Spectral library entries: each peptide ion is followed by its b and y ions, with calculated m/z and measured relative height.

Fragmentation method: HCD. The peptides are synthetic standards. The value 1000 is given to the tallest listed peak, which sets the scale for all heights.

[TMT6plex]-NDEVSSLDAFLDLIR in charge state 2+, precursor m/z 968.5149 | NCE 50
[
459.240: 1000 [b2]
175.119: 850 [y1]
588.283: 790 [b3]
401.287: 430 [y3]
344.213: 300 [b1]
687.351: 250 [b4]
774.383: 150 [b5]
1089.526: 130 [b8]
861.415: 120 [b6]
288.203: 90 [y2]
847.504: 90 [y7]
516.314: 40 [y4]
629.398: 20 [y5]
974.499: 20 [b7]
1160.563: 20 [b9]
]

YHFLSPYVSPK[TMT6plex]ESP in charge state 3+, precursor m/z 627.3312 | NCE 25
[
908.430: 1000 [b7]
786.456: 810 [y5]
393.732: 730 [y5++]
873.488: 640 [y6]
116.071: 620 [y1]
504.253: 610 [b8++]
882.962: 490 [b13++]
437.248: 450 [y6++]
547.769: 420 [b9++]
1007.499: 390 [b8]
648.314: 380 [b5]
203.103: 370 [y2]
839.446: 370 [b12++]
301.130: 220 [b2]
689.403: 150 [y4]
373.187: 140 [b6++]
454.719: 130 [b7++]
448.198: 120 [b3]
774.924: 120 [b11++]
972.556: 110 [y7]
1094.531: 110 [b9]
561.282: 100 [b4]
]

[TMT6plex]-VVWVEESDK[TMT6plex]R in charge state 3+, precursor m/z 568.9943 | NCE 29
[
266.692: 1000 [y2++]
1173.599: 410 [b8]
432.243: 380 [y5++]
842.497: 220 [b5]
367.722: 180 [y4++]
688.872: 170 [y9++]
175.119: 110 [y1]
428.307: 100 [b2]
971.540: 100 [b6]
713.455: 90 [b4]
639.338: 80 [y8++]
765.932: 80 [b9++]
329.239: 50 [b1]
614.386: 50 [b3]
]

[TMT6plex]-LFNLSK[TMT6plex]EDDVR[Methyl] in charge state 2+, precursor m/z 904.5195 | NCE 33
[
288.203: 1000 [y2]
1520.836: 360 [b9]
403.230: 160 [y3]
189.135: 120 [y1]
343.254: 110 [b1]
760.922: 90 [b9++]
1405.809: 90 [b8]
604.366: 60 [b3]
1465.785: 50 [y10]
490.323: 40 [b2]
518.257: 40 [y4]
810.456: 40 [b10++]
703.408: 30 [b8++]
717.450: 30 [b4]
1091.589: 30 [y7]
1318.716: 30 [y9]
733.396: 20 [y10++]
1290.782: 20 [b7]
1619.905: 20 [b10]
602.840: 10 [y8++]
647.299: 10 [y5]
659.862: 10 [y9++]
1004.557: 10 [y6]
1204.673: 10 [y8]
]

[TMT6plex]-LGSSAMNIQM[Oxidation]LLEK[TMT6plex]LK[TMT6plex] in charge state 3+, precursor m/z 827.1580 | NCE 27
[
376.276: 1000 [y1]
890.460: 690 [b7]
975.660: 540 [y4]
343.254: 510 [b1]
423.812: 460 [y3++]
489.360: 450 [y2]
1003.544: 430 [b8]
1088.744: 390 [y5]
846.618: 360 [y3]
776.417: 350 [b6]
645.377: 330 [b5]
1052.599: 310 [b15++]
1069.110: 310 [y15++]
996.057: 300 [b14++]
1201.828: 240 [y6]
488.334: 220 [y4++]
738.965: 190 [y8++]
400.276: 180 [b2]
544.876: 180 [y5++]
601.418: 170 [y6++]
795.507: 160 [y9++]
487.308: 150 [b3]
574.340: 140 [b4]
997.083: 140 [y13++]
674.936: 110 [y7++]
852.528: 110 [y10++]
1278.638: 90 [b10]
1040.599: 80 [y14++]
918.049: 70 [y11++]
1633.849: 70 [b13]
1348.864: 60 [y7]
]